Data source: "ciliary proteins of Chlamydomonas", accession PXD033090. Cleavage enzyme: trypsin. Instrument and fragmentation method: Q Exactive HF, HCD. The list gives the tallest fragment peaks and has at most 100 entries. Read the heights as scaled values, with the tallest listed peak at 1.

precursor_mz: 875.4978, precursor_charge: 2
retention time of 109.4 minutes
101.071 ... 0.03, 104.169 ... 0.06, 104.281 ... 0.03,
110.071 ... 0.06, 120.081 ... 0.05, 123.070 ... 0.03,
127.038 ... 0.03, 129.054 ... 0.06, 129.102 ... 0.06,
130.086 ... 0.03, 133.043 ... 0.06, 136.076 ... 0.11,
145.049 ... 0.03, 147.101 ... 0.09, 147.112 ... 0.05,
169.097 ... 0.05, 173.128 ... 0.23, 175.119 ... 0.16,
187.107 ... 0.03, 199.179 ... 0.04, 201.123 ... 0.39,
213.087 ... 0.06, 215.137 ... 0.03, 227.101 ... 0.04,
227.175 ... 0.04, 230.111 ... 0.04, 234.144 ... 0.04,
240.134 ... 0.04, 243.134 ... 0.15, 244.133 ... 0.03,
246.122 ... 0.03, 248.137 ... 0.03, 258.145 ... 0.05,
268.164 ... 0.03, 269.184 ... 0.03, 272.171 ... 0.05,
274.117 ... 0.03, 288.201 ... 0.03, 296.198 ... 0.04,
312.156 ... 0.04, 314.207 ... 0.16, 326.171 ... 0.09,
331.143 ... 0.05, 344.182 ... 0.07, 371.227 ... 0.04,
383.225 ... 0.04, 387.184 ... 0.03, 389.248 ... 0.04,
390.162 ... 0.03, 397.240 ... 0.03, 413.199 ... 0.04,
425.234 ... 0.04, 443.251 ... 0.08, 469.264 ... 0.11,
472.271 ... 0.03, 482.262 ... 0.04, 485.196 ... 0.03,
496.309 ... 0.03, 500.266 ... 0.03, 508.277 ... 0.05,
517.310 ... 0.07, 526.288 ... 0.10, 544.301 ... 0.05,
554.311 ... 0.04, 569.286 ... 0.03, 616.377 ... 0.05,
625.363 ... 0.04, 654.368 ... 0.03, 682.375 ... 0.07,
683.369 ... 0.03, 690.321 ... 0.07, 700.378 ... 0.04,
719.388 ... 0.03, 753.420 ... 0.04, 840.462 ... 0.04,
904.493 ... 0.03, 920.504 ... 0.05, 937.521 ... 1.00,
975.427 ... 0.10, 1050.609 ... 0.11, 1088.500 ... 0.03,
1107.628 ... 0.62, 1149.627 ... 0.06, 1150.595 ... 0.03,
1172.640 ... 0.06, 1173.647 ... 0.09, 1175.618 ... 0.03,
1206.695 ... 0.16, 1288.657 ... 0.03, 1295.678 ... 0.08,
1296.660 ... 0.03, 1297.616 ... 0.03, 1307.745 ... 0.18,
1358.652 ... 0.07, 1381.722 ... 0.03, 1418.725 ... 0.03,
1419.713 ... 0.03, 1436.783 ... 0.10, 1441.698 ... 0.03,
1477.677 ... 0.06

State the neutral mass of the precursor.
1748.981 Da, i.e. (m/z − 1.00728) × 2.

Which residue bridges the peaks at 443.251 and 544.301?
Taking the difference yields 101.050, in agreement with threonine (T), residue mass 101.048.

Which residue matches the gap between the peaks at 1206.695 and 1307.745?
It works out to 101.050, which fits threonine (T) (residue mass 101.048).

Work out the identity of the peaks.
175.119: y1 +R; 288.201: y2 +I; 389.248: y3 +T; 517.310: y4 +Q; 616.377: y5 +V; 840.462: y7 +SH; 937.521: y8 +P; 469.264: y8++; 1050.609: y9 +L; 1107.628: y10 +G; 554.311: y10++; 1206.695: y11 +V; 1307.745: y12 +T; 654.368: y12++; 1436.783: y13 +E; 201.123: b2 +SL; 314.207: b3 +L; 443.251: b4 +E; 544.301: b5 +T; 920.504: y8-NH3; 296.198: b3-H2O; 425.234: b4-H2O; 526.288: b5-H2O; 625.363: b6-H2O; 682.375: b7-H2O; 173.128: a2; 199.179: internal-LL-CO; 215.137: internal-TI; 227.175: internal-LL; 230.111: internal-QT; 240.134: internal-TVG-H2O; 243.134: internal-LE; 258.145: internal-TVG; 268.164: internal-GLP; 326.171: internal-LET-H2O; 344.182: internal-LET; 371.227: internal-TVGL; 387.184: internal-ETVG; 101.071: imm(Q); 110.071: imm(H)

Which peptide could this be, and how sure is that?
SLLETVGLPSHVQTIR (very strong, 99%)